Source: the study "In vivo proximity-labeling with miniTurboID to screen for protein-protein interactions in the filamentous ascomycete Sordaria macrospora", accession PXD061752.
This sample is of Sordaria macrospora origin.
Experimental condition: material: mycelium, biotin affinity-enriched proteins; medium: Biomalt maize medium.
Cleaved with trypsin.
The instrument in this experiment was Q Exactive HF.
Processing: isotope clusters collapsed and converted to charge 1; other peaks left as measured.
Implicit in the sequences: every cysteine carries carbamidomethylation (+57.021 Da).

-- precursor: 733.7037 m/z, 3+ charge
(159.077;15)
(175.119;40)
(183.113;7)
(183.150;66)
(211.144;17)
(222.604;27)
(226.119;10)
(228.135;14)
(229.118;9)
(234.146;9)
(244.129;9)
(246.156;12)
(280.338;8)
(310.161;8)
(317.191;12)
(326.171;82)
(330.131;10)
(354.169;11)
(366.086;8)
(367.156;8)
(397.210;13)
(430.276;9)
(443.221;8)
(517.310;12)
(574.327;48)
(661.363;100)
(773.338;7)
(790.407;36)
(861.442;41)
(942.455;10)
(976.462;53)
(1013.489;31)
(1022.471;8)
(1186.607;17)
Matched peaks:
- 175.119: y1 +R
- 246.156: y2 +A
- 317.191: y3 +A
- 430.276: y4 +I
- 517.310: y5 +S
- 574.327: y6 +G
- 661.363: y7 +S
- 790.407: y8 +E
- 861.442: y9 +A
- 976.462: y10 +D
- 1186.607: y12 +PL
- 228.135: b3 +GAV
- 942.455: b9
- 1013.489: b10 +A
- 183.150: int PL-CO
- 211.144: int PL
- 229.118: int DI
- 244.129: int DK
- 326.171: int PLD
- 330.131: int VDD
- 397.210: int APLD
Assignment: GAVDDIDKQAPLDAESGSIAAR
Reliability: 0.99
Alternatives: none
Modifications: none
Chemical formula: C91H151N27O36
Calculated monoisotopic mass: 2198.0815 Da
Mass error: +3.5 ppm
Share of listed intensity explained: 83%
Bonds covered: 13 of 21
Organism: Sordaria macrospora
Precursor neutral mass: 2198.089 Da
Order not shown by the fragments: G1-V3, D4-Q9, P11-L12